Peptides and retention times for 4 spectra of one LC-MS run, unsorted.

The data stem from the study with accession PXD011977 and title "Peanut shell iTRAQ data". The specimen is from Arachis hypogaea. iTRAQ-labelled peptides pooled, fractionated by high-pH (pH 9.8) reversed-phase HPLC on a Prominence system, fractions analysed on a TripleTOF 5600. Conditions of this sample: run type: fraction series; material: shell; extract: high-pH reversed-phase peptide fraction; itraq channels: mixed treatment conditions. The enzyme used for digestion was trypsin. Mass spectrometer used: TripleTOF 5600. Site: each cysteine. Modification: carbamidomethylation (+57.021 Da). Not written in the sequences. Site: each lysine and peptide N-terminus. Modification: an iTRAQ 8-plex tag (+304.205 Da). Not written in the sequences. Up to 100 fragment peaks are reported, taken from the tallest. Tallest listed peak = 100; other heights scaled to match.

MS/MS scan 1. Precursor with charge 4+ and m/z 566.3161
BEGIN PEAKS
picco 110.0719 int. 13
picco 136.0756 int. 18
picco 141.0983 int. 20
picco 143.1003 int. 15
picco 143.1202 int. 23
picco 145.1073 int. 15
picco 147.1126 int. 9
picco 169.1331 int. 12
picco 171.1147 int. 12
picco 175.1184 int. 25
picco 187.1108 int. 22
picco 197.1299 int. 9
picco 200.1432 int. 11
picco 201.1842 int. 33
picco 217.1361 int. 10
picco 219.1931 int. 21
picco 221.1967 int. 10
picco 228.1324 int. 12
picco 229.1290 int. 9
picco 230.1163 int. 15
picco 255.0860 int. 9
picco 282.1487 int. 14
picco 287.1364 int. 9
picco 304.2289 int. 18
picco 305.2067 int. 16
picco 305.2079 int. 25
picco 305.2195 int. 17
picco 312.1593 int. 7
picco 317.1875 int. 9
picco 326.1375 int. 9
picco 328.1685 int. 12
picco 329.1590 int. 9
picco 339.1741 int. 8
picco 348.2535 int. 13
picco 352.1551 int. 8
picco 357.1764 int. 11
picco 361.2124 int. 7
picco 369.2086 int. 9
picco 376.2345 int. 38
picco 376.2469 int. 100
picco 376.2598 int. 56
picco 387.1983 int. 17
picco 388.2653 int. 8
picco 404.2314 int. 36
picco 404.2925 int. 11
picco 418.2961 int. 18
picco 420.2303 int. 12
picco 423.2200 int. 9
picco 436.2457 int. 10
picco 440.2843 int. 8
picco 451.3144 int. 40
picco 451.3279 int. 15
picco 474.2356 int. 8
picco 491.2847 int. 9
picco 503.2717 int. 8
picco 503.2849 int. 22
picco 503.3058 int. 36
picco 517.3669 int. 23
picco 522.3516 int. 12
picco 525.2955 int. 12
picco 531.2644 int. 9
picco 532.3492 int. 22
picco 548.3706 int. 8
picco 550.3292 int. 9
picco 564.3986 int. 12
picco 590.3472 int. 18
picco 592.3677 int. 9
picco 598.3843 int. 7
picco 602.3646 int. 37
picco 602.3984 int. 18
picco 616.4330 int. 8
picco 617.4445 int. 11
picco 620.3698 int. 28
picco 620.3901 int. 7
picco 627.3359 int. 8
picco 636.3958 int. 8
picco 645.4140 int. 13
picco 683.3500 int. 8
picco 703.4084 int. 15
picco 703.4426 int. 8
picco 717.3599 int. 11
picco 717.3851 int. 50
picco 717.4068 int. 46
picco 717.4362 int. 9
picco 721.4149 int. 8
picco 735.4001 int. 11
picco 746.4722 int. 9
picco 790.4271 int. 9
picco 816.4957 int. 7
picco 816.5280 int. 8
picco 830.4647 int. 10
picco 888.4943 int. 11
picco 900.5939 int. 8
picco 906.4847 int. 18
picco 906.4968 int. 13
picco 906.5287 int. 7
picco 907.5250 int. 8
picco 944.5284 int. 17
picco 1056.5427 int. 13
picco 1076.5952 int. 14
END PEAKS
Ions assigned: {"175.1184": "y1", "404.2314": "y3", "503.2849": "y4", "602.3646": "y5", "717.3851": "y6", "830.4647": "y7", "944.5284": "y8", "376.2469": "b1", "620.3698": "b3", "721.4149": "b4", "906.4968": "b6", "1076.5952": "b8", "387.1983": "y3-NH3", "1056.5427": "y9-NH3", "703.4084": "b4-H2O", "888.4943": "b6-H2O", "348.2535": "a1", "592.3677": "a3", "228.1324": "int. GLG", "287.1364": "int. TQG", "357.1764": "int. LEN", "474.2356": "int. PFTQ"}
Sequence: APFTQGLGLENIDVVTQR
Confidence: high
Other candidates: none found
RT (min): 41.2

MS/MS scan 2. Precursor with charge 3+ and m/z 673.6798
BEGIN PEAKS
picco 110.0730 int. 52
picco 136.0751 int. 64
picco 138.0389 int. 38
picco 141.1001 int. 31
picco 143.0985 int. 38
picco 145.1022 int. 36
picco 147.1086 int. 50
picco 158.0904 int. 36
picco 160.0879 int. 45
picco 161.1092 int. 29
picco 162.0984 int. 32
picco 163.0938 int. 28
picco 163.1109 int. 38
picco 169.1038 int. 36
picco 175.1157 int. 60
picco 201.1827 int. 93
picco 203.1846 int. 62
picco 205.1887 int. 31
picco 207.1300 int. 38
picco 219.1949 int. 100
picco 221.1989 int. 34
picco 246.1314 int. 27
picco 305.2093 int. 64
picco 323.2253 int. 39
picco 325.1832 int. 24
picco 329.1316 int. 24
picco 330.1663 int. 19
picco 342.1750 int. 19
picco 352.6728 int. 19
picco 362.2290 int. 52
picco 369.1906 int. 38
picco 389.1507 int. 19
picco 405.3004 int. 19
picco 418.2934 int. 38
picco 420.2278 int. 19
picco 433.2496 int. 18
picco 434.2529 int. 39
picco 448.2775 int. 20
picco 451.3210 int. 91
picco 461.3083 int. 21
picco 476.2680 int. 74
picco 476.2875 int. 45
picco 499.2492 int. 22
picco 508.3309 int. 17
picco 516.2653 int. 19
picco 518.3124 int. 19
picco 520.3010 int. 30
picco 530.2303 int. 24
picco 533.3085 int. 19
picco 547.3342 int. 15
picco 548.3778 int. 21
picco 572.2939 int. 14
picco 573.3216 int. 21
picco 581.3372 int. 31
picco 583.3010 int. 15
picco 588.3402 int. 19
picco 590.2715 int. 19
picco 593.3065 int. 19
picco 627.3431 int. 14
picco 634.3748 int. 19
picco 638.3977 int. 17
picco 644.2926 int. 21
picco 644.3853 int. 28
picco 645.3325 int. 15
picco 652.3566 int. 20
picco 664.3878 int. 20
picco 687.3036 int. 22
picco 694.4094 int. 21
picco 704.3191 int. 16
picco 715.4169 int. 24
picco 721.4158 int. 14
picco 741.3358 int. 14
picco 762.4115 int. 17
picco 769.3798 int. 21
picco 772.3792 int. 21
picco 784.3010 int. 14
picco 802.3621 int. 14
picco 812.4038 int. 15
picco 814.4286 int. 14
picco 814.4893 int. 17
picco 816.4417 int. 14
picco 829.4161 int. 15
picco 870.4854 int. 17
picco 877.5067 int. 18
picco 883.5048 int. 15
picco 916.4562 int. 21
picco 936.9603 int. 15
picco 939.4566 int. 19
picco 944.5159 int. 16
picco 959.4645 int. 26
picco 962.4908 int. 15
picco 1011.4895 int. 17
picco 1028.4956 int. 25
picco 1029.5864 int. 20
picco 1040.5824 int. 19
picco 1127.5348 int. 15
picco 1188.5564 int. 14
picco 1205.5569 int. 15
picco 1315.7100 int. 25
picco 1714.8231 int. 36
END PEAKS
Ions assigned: {"175.1157": "y1", "704.3191": "y5", "352.6728": "y5^2+", "1205.5569": "y9", "772.3792": "y13^2+", "829.4161": "y14^2+", "362.2290": "b1", "476.2680": "b2", "573.3216": "b3", "715.4169": "b5", "1315.7100": "b10", "158.0904": "y1-NH3", "687.3036": "y5-NH3", "1028.4956": "y8-NH3", "644.2926": "y10-NH3^2+", "627.3431": "b4-NH3", "448.2775": "a2"}
Sequence: GNPAAVCLLDEERDR
Confidence: high
Other candidates: none found
RT (min): 16.1

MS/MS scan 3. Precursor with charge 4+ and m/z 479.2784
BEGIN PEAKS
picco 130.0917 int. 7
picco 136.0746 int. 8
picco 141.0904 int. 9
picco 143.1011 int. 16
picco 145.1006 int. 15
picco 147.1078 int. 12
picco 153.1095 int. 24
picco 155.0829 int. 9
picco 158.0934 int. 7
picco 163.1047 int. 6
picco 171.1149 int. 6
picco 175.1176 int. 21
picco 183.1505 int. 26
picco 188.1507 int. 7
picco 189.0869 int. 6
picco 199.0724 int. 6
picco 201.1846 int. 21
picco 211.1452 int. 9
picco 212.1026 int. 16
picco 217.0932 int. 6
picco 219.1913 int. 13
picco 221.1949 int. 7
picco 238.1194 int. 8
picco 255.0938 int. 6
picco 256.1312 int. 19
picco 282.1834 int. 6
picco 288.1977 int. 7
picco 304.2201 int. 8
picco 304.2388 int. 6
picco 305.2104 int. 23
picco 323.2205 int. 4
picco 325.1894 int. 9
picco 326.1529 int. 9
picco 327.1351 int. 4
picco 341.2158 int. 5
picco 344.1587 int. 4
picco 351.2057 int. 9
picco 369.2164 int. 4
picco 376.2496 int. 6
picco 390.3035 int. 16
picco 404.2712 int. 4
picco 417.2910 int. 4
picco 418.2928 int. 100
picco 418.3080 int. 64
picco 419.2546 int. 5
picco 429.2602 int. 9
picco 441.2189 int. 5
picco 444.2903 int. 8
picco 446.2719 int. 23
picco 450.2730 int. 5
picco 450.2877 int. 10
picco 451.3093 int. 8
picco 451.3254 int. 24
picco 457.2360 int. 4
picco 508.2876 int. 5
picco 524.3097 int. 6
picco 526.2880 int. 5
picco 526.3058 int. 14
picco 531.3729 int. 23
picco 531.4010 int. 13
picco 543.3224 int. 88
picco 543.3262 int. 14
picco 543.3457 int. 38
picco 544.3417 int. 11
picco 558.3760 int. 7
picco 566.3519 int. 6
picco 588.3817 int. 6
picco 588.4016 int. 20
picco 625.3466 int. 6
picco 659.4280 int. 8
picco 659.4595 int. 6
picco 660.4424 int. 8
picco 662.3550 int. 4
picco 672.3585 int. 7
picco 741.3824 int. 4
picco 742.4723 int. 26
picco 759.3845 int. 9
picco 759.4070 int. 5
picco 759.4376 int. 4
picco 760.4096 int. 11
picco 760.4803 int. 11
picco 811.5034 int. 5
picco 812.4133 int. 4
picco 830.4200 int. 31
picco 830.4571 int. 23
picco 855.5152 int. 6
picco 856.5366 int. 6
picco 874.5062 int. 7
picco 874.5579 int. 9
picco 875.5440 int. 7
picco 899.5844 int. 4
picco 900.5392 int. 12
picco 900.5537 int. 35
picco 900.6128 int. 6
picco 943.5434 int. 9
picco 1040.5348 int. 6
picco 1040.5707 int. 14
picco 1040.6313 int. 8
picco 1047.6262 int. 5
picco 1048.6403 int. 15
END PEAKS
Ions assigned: {"175.1176": "y1", "288.1977": "y2", "446.2719": "y4", "543.3262": "y5", "672.3585": "y6", "759.4070": "y7", "830.4200": "y8", "1040.5707": "y10", "418.2928": "b1", "531.3729": "b2", "588.4016": "b3", "659.4280": "b4", "760.4803": "b5", "874.5062": "b6", "158.0934": "y1-NH3", "526.3058": "y5-NH3", "741.3824": "y7-H2O", "812.4133": "y8-H2O", "742.4723": "b5-H2O", "390.3035": "a1", "305.2104": "intact tag"}
Sequence: LIGATNPLASEPGTIR
Confidence: high
Other candidates: none found
RT (min): 28.8

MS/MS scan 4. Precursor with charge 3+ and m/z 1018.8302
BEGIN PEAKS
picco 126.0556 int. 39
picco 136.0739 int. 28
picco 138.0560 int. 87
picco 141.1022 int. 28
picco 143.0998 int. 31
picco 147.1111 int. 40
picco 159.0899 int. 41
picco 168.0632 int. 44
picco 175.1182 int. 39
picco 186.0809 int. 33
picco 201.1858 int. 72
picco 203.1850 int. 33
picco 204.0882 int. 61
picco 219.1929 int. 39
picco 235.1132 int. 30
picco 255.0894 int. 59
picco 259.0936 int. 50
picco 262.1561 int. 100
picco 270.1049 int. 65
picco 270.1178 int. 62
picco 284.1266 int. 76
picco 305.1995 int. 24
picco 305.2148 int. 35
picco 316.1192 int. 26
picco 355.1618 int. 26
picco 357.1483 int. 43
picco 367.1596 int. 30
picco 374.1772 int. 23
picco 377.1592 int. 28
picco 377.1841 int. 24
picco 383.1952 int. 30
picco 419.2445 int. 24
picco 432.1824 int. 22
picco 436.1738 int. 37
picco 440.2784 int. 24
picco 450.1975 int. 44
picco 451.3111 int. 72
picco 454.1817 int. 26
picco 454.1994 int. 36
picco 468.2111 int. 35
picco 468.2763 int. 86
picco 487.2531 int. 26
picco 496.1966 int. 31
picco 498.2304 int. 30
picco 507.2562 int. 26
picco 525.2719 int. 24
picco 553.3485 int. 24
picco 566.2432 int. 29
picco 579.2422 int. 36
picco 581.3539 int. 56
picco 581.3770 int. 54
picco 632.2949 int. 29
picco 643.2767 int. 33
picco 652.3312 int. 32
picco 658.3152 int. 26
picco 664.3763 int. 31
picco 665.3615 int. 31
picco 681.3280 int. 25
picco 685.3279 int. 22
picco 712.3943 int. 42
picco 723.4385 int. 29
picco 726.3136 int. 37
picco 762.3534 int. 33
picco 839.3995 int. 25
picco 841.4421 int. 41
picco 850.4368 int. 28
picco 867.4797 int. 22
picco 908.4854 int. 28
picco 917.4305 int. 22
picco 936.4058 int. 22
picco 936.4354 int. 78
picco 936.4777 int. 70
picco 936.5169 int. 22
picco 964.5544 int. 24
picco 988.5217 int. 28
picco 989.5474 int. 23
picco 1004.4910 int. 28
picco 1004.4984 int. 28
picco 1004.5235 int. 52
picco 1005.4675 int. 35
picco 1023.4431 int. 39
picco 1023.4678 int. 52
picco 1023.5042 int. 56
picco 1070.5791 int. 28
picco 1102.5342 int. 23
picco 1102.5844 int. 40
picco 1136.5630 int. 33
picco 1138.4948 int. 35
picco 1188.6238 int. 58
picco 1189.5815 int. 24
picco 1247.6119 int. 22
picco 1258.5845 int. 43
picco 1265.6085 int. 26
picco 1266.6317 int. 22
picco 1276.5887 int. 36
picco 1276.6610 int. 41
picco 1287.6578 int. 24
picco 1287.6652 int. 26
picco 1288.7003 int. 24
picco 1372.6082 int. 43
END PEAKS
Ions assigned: {"175.1182": "y1", "262.1561": "y2", "377.1841": "y3", "579.2422": "y5", "726.3136": "y6", "839.3995": "y7", "936.4354": "y8", "1023.4678": "y9", "1136.5630": "y10", "1265.6085": "y11", "468.2763": "b1", "581.3539": "b2", "712.3943": "b3", "841.4421": "b4", "988.5217": "b5", "1102.5342": "b6", "1189.5815": "b7", "1005.4675": "y9-H2O", "1247.6119": "y11-H2O", "1258.5845": "b8-H2O", "440.2784": "a1", "374.1772": "int. LME", "383.1952": "int. PGDL", "643.2767": "int. PGDLME", "136.0739": "imm Y", "305.2148": "intact tag"}
Sequence: YLMEFNSSPGDLMELSPLFSDDSR
Confidence: fairly high
Other candidates: none found
RT (min): 57.5